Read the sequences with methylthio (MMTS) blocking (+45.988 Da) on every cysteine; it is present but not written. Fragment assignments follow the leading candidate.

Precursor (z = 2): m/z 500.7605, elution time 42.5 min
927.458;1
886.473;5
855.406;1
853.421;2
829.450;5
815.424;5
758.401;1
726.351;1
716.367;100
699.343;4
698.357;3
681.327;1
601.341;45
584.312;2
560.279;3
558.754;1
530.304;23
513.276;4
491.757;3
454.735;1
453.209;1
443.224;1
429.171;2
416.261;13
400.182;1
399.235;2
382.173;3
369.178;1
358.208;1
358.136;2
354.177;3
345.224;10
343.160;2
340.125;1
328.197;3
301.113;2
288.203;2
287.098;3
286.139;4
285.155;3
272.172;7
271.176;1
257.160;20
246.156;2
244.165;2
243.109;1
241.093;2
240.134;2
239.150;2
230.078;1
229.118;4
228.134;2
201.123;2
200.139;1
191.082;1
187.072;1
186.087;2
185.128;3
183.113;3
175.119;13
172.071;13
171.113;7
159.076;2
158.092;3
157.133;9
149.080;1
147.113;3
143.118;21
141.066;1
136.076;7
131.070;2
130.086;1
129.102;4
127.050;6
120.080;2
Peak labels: y(7) at 716.367 | y(6) at 601.341 | y(5) at 530.304 | internal GL-CO at 143.118 | a(4) at 257.160 | y(4) at 416.261 | b(3) at 172.071 | y(1) at 175.119 | y(3) at 345.224 | internal GL at 171.113 | y(9) at 886.473 | y(8) at 829.450 | internal LD at 229.118 | internal GLD at 286.139 | y(7)-NH3 at 699.343 | y(5)-NH3 at 513.276 | b(5)-H2O at 382.173 | y(7)-H2O at 698.357 | y(3)-NH3 at 328.197 | y(1)-NH3 at 158.092 | precursor-H2O²⁺ at 491.757 | b(4) at 285.155 | internal DAN at 301.113 | internal LD-CO at 201.123 | y(4)-NH3 at 399.235 | y(2) at 288.203 | y(6)-NH3 at 584.312 | internal GGL at 228.134 | internal AN at 186.087 | internal GGLD at 343.160 | internal DA-CO at 159.076 | y(2)-NH3 at 271.176 | b(5) at 400.182 | internal DA at 187.072 | internal NAG at 243.109 | b(6)-H2O at 453.209
Peptide call: GGGLDANAGLR [99%]
Monoisotopic mass: 999.5098 Da | Precursor mass error: -3.3 ppm | Intensity explained: 78% | Cleavages seen: 9 of 10 | Measured neutral mass: 999.506 Da | Peptide ends: one end was not made by the enzyme | Stretches of unproven order: none

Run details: Material from Marchantia polymorpha was analysed. Protease for the digest: trypsin. The instrument was Orbitrap Exploris 480, and the fragmentation method was HCD.